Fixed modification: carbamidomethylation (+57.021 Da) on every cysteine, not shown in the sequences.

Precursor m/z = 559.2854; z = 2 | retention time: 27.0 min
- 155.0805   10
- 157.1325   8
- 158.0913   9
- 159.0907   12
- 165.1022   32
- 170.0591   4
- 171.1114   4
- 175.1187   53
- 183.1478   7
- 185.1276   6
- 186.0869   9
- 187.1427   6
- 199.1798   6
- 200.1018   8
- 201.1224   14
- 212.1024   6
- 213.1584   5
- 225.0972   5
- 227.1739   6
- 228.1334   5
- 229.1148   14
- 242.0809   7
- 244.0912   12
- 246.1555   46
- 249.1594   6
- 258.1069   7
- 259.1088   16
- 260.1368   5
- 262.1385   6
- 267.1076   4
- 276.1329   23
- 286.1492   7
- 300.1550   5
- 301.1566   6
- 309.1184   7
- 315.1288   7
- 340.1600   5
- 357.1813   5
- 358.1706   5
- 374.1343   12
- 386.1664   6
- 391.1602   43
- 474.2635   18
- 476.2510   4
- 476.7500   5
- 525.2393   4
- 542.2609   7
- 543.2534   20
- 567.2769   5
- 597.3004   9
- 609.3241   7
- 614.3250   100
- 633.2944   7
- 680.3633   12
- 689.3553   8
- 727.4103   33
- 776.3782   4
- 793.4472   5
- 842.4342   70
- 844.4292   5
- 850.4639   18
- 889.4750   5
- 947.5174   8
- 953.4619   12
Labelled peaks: y1 175.1187; y5 614.3250; y6 727.4103; y7 842.4342; b2 276.1329; b3 391.1602; y1-NH3 158.0913; y5-NH3 597.3004; y8-NH3 953.4619; y8-H2O^2+ 476.7500; b2-NH3 259.1088; b3-NH3 374.1343; internal PN 212.1024; internal NI 228.1334; internal QD 244.0912
Peptide call: FQDIPNIDR, 0.99
Modified residues: none | Theoretical neutral mass: 1116.5564 Da | Explained intensity: 49% | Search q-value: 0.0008 | Order taken from the database: F1-Q2, P5-D8

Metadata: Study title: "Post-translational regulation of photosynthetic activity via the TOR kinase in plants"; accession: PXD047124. Organism(s): Nicotiana benthamiana. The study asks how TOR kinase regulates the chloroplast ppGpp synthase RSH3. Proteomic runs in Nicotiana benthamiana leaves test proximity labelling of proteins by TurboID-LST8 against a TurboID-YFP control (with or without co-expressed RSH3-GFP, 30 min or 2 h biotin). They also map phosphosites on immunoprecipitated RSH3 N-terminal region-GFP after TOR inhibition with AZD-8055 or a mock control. Sample conditions: material: leaf; treatment: biotin labelling; time: 30 min; extract: streptavidin enrichment of biotinylated proteins. Protein digestion was performed with trypsin. Mass spectrometer Q Exactive, fragmentation HCD.